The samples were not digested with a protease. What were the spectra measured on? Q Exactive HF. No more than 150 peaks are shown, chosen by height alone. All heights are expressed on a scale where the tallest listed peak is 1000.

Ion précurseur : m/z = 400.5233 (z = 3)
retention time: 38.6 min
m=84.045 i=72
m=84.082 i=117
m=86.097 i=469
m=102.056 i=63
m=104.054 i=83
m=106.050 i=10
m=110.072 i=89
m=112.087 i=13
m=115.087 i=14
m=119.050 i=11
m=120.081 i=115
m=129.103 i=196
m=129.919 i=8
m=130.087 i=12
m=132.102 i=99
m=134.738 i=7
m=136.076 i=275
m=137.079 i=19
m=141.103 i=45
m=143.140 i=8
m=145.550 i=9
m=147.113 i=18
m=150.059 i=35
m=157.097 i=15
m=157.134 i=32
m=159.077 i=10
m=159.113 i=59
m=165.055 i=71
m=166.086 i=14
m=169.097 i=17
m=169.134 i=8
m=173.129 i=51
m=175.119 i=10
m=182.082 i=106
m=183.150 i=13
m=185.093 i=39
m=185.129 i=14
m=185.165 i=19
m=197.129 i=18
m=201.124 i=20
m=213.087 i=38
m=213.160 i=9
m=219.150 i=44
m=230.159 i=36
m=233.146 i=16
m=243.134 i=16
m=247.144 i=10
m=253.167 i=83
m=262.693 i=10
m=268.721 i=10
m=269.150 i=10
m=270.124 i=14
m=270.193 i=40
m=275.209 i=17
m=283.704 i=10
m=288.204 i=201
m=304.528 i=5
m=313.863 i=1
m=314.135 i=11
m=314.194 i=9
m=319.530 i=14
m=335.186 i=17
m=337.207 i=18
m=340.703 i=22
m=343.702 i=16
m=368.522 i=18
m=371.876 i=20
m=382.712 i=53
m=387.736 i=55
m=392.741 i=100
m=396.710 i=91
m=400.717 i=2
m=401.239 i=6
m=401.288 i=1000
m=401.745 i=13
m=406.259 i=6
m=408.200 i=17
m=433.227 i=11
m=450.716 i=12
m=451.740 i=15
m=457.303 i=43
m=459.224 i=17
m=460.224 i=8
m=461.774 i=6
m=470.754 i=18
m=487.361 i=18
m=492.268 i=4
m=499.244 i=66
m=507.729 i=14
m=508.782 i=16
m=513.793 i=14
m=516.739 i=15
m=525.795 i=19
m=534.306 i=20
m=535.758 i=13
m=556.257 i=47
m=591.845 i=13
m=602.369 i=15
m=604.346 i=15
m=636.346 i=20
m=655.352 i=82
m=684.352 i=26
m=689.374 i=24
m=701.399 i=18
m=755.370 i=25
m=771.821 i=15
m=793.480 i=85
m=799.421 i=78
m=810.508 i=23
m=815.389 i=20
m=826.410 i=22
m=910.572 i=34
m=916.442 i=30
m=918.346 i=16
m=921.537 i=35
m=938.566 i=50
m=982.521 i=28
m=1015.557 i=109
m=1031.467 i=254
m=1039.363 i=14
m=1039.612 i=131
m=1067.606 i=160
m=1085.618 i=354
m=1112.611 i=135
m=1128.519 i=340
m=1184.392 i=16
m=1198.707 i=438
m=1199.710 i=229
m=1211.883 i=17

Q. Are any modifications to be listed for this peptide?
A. No.

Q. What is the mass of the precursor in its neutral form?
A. (m/z − 1.00728) × 3 = 1198.548 Da.

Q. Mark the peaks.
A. y9 1128.519 | immonium Y 136.076 | y8 1031.467 | immonium K-NH3 84.082 | immonium M 104.054 | y4 556.257 | a2 141.103 | y1 150.059 | y7 916.442 | y5 684.352 | y6 815.389 | immonium Y iso1 137.079 | b2 169.097 | y6++ 408.200 | y8-NH3++ 507.729 | immonium R-NH3 112.087

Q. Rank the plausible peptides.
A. APDTMKRYSM
ID confidence: 0.99

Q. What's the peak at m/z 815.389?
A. Assignment for m/z 815.389: y6, i.e. the last 6 residues (MKRYSM), charge 1+.

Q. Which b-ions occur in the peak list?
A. b2.

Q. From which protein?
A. Tripartite motif-containing protein 29 (TRIM29, Q14134), residues 464 to 473.

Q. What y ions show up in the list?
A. y1, y4, y5, y6, y7, y8 and y9.